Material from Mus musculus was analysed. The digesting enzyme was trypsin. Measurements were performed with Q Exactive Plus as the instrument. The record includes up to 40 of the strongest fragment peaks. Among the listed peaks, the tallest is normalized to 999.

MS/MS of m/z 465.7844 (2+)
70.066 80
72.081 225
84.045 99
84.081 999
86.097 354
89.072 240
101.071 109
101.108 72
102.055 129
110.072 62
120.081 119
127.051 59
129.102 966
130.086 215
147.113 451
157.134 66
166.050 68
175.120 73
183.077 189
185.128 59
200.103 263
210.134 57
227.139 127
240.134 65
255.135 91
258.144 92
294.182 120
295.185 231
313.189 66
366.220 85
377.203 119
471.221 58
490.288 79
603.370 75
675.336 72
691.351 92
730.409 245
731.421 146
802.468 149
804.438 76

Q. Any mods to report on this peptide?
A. No, none to report.

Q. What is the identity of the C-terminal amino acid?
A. K, that is, lysine.

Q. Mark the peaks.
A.
imm(E-H2O) 84.045
imm(K-NH3) 84.081
imm(L/I) 86.097
imm(Q) 101.071
a1 101.108
imm(E) 102.055
y1-H2O 129.102
y1-NH3 130.086
y1 147.113
y2-H2O 258.144
int AQI 313.189
y6++ 366.220
y3 377.203
y4 490.288
y5 603.370
y7 802.468

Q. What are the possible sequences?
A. KAQIITEK
Confidence in the match: confident